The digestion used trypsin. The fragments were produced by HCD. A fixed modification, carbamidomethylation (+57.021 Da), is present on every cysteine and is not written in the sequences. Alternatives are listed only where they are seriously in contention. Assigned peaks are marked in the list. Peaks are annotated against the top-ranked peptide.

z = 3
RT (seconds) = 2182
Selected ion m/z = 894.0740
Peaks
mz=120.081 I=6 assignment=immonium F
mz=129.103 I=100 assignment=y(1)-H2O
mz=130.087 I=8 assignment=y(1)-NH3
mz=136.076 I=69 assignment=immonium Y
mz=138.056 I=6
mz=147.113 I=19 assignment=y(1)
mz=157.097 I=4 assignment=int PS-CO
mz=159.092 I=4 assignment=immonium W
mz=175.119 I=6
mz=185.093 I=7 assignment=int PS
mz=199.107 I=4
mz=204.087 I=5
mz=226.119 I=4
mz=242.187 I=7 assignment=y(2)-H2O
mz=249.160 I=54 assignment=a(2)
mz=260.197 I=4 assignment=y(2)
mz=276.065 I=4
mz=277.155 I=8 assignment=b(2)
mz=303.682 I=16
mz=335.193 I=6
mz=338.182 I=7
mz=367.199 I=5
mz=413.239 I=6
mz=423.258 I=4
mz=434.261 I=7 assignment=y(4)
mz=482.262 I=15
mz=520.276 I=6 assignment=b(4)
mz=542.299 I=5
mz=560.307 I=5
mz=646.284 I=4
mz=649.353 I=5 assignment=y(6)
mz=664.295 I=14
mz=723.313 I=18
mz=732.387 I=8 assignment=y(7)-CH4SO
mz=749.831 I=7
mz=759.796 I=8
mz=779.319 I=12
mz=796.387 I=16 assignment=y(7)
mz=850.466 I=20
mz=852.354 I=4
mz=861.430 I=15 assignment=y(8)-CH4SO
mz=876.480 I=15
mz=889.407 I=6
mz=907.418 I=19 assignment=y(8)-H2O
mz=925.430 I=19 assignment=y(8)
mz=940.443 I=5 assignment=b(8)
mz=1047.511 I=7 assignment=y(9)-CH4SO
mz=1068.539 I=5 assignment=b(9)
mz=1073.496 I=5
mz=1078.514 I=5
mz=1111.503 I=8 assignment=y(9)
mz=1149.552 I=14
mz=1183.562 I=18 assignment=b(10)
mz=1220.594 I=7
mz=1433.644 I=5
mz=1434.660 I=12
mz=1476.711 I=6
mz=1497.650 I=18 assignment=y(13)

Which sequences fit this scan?
YLKDESGFKDPSSDWEM[+15.9949]SQSSIK
Match probability: 99%
Could also be: none

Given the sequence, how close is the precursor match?
We calculate m/z 894.0743, so the error is -0.3 ppm.

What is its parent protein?
Cell division cycle protein 16 homolog (CDC16, Q13042, Homo sapiens), residues 107 to 129.

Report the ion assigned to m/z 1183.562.
The ion observed at m/z 1183.562 is b(10). It represents the first 10 residues (YLKDESGFKD), charge 1+.